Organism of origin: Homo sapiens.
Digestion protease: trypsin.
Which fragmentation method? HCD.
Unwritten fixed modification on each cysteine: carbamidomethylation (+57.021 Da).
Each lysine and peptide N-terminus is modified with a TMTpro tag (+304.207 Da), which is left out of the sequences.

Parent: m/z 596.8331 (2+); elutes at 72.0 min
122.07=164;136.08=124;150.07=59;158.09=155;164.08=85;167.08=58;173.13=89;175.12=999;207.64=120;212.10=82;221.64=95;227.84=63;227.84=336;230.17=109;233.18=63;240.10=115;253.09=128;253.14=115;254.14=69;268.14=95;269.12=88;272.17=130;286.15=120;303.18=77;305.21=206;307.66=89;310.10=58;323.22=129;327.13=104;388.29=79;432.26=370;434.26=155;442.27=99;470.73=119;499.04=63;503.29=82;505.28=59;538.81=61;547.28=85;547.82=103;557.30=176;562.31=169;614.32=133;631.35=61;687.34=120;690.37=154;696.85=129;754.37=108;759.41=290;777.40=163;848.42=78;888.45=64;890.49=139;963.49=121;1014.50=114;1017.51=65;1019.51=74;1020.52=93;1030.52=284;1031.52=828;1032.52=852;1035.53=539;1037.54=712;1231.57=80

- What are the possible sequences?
  EQQSLQR
Certainty: high, 99%

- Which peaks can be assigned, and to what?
  y1-NH3 = 158.09; y1 = 175.12; y2-NH3 = 286.15; y2 = 303.18; whole tag = 305.21; y5-NH3²⁺ = 307.66; b1 = 434.26; y4 = 503.29; b2 = 562.31; y5-NH3 = 614.32; y5 = 631.35; b3 = 690.37; y6 = 759.41; b4 = 777.40; b5 = 890.49

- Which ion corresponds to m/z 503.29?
  The peak at m/z 503.29 is y4: the last 4 residues (SLQR), charge 1+.

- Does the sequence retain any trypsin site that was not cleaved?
  Missed cleavages: none.

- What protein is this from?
  Transport and Golgi organization protein 1 homolog (MIA3, Q5JRA6), residues 932 to 938.

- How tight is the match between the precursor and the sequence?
  Expected m/z 596.8339; deviation -1.3 ppm.